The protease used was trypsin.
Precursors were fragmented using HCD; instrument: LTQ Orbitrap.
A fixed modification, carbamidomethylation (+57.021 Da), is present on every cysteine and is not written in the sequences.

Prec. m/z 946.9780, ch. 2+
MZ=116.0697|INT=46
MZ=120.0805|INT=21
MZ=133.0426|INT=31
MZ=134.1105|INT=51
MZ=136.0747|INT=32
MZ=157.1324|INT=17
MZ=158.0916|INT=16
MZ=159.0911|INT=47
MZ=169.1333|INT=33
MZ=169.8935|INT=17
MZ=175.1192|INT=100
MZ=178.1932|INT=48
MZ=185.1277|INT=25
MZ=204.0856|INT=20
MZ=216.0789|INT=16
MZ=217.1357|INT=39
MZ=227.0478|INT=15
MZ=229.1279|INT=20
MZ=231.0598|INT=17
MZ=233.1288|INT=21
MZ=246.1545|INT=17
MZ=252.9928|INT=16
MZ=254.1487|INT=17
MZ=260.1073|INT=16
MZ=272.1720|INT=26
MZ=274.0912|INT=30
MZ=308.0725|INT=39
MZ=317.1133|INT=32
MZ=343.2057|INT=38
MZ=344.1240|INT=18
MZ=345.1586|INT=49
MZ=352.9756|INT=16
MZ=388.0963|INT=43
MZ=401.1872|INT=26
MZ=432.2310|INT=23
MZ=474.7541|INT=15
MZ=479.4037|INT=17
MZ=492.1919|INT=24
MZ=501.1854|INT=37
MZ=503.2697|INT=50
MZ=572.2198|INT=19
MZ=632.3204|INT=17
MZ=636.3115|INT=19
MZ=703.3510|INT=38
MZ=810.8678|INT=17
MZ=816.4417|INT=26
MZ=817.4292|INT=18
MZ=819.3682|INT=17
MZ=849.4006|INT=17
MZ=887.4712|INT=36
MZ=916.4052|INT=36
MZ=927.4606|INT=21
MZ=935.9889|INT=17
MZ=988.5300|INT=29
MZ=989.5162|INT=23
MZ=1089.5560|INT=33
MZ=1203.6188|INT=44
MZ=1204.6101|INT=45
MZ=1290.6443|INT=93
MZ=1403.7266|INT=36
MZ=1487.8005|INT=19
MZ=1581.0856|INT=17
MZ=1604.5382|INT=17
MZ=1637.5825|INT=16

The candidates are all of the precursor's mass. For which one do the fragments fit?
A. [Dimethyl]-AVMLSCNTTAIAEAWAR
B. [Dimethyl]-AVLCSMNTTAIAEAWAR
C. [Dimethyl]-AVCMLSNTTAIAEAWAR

Answer: C
Matched fragment ions of the b and y series: 11 for A, 11 for B and 13 for C.

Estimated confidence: fairly high, 90%
Fragment ions:
ion	m/z
Imm-C(cam)	133.0426
y1-NH3	158.0916
Imm-W	159.0911
y1	175.1192
y2-NH3	229.1279
y2	246.1545
y3	432.2310
int(CMLS)	492.1919
y4	503.2697
y5	632.3204
y6	703.3510
y7	816.4417
y8	887.4712
y9	988.5300
y10	1089.5560
y11	1203.6188
y12	1290.6443
y13	1403.7266